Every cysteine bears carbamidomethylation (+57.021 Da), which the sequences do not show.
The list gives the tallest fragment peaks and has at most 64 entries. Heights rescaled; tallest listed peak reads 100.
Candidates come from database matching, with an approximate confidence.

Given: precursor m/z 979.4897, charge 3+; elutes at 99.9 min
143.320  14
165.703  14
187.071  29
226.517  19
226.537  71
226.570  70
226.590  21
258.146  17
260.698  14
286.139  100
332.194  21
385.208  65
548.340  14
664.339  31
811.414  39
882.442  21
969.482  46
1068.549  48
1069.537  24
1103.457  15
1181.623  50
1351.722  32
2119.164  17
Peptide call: DAVVVDETADLDAAAEGIIVSAFGFQGQK, 90%
Explained intensity: 63% | Protein match: L-glutamate gamma-semialdehyde dehydrogenase (SAMN02745226_00308, A0A1M7RXH5) | Residues: 299-327 | Taxon: Fervidobacterium gondwanense | Observed mass: 2935.447 Da
What each peak is:
332.194 y3
664.339 y6
811.414 y7
882.442 y8
969.482 y9
1068.549 y10
1181.623 y11
1351.722 y13
187.071 b2
286.139 b3
385.208 b4
258.146 a3

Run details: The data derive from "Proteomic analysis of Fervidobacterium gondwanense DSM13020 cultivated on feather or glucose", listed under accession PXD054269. Sample: Fervidobacterium gondwanense DSM 13020. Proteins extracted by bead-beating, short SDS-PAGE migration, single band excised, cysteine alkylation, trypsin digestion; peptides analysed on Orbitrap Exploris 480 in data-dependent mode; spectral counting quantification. Experimental condition: strain: DSM 13020; genome: CP126501. Enzyme used for proteolysis: trypsin. Mass spectrometer: Orbitrap Exploris 480.